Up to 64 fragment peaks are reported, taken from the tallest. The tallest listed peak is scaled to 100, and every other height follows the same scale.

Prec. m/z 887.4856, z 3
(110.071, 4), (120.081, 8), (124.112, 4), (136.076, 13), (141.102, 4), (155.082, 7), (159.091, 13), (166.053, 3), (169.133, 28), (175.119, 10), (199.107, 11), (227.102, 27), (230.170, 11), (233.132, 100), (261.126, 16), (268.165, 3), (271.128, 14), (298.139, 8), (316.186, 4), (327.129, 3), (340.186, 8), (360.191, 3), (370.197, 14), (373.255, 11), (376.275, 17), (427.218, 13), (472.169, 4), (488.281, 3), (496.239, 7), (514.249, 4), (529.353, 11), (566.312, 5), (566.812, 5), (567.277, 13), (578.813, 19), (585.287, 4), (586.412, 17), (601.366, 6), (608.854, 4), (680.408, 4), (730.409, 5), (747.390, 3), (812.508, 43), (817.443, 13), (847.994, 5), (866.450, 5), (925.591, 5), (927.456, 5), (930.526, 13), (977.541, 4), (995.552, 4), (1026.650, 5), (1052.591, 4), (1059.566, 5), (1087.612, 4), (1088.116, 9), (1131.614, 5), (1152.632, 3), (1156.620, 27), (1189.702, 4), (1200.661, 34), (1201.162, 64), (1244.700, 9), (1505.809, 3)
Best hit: M[+15.9949]LPEALLRPEAPGLPELSELDVVR, 99%
Bonds covered: 12 of 23; Neutral mass: 2659.435 Da; Order not shown by the fragments: M1-L2, P3-E4, A5-L6, L7-L14
Ion assignments:
y1 175.12
y3 373.26
y4 488.28
y5 601.37
y6 730.41
y7 817.44
y8 930.53
y9 1059.57
y10 1156.62
y10^2 578.81
y18^2 995.55
y20^2 1087.61
y22^2 1200.66
b2 261.13
a2 233.13
internal PGL 268.17
internal PEA 298.14
internal LPE 340.19
internal PELS 427.22
internal PEALLR 680.41
y20^2+i 1088.12
y22^2+i 1201.16

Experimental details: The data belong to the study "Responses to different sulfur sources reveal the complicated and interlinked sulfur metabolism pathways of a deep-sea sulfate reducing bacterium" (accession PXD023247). The analysed material came from Oceanidesulfovibrio marinus. Experimental condition: run type: fraction series; strain: CS1; material: cells. Enzyme used for proteolysis: trypsin. Spectra from Q Exactive Plus, fragmentation method HCD.